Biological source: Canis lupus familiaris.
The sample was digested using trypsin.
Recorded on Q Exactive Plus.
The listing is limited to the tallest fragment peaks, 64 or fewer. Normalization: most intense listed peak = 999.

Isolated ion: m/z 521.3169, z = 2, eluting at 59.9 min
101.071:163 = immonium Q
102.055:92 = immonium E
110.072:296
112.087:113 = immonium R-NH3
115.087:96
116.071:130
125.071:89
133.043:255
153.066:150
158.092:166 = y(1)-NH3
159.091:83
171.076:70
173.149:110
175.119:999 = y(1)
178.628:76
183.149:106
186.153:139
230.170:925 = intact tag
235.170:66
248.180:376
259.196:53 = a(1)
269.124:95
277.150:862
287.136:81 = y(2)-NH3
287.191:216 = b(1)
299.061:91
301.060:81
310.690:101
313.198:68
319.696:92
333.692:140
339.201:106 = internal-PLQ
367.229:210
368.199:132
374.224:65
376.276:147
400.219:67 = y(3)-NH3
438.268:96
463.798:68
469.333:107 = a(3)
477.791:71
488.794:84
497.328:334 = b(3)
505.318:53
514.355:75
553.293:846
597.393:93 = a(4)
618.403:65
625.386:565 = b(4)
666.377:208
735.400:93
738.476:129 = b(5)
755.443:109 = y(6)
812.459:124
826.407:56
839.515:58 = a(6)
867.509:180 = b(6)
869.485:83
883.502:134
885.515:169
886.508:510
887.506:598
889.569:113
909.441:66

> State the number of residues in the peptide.
The peptide is 7 residues long.

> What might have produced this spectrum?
{"(tmt)-GPLQLER": "95%"}